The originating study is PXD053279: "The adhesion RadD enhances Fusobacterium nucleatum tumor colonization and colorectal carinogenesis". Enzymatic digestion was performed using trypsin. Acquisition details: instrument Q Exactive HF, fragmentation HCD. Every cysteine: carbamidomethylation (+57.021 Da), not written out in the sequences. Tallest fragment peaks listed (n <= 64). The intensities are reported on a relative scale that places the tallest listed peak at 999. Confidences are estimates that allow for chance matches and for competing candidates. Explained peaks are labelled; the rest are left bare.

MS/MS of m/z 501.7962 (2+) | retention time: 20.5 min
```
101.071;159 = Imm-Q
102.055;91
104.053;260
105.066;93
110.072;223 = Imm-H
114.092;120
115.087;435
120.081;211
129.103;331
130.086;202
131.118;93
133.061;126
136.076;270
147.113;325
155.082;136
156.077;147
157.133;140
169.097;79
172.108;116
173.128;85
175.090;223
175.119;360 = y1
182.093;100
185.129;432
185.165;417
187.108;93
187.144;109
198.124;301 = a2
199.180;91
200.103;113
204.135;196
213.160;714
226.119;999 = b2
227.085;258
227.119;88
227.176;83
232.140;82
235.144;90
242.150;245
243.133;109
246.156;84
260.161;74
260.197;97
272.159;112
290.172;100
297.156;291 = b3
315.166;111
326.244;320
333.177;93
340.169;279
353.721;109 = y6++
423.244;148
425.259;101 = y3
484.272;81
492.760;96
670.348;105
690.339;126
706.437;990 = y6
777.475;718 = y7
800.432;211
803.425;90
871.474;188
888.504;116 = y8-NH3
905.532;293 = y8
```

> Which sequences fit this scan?
PQAPALHLR, 98%

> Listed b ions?
b2 and b3.

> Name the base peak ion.
The ion at m/z 226.119 is b2, corresponding to the first 2 residues (PQ), charge 1+.

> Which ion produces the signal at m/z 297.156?
The peak at m/z 297.156 comes from b3, that is, the first 3 residues (PQA), charge 1+.